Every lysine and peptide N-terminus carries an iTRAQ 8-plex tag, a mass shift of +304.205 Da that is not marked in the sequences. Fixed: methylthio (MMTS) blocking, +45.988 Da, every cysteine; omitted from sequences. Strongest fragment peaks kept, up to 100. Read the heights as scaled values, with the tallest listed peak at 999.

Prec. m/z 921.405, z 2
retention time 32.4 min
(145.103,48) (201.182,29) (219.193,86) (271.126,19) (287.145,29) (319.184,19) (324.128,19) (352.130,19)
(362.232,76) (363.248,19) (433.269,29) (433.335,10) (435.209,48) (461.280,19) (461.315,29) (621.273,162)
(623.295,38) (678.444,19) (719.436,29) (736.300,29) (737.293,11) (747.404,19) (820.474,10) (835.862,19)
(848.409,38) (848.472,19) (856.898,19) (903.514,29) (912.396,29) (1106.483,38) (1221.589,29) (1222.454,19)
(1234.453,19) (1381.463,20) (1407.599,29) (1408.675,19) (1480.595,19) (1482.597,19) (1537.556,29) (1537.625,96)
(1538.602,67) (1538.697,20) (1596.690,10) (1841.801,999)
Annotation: 362.232 -> b1, 435.209 -> y3, 461.315 -> b2, 621.273 -> y5, 736.300 -> y6, 912.396 -> parent-H2O 2+, 1234.453 -> y10-H2O, 1407.599 -> b10, 1480.595 -> y12
Candidate: GVEEEEEDGEMRE, probable
Modifications: only the fixed ones | Molecular formula: C66[13C]7H116N19[15N]O33S | Intensity explained: 18% | Observed mass: 1840.795 Da

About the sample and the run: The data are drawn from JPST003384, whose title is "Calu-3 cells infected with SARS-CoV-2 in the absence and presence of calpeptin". Sample organism: Homo sapiens. Conditions of this sample: strain: Calu-3; material: cells. The digesting enzyme was trypsin. The data come from TripleTOF 5600.